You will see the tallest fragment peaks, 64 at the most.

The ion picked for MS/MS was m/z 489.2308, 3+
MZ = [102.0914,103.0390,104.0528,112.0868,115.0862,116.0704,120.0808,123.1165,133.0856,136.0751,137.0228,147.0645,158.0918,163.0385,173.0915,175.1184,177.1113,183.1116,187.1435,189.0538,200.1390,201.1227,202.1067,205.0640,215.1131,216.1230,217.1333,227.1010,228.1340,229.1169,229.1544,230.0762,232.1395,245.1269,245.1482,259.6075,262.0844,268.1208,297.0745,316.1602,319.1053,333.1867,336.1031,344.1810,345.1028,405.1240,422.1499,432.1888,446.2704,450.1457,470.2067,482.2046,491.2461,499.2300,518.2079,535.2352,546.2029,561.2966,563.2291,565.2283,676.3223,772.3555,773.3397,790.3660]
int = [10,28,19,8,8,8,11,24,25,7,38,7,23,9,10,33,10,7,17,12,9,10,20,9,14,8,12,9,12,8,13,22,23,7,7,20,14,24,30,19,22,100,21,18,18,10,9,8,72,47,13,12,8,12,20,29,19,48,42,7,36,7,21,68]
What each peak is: 333.1867 y3, 446.2704 y4, 561.2966 y5, 450.1457 b4, 563.2291 b5, 175.1184 y1, 535.2352 a5, 232.1395 y2, 158.0918 y1-NH3, 230.0762 int ND, 336.1031 b3, 546.2029 b5-NH3, 316.1602 y3-NH3, 104.0528 imm(M), 345.1028 int NDD, 215.1131 y2-NH3, 228.1340 int NI, 499.2300 b5-CH4SO, 201.1227 int DI-CO, 205.0640 b2, 422.1499 a4, 200.1390 int NI-CO, 229.1169 int DI, 112.0868 imm(R-NH3)
Candidate: M(ox)GMNIINDDITGR
Assignment confidence: 95%
Lower-ranked matches: none
Formula: C58H100N18O22S2
Theoretical neutral mass: 1464.6701 Da
Matched intensity: 49%
Cleavages seen: 9 of 12
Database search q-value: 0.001

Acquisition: Digestion enzyme: trypsin. Fragmentation was done with HCD.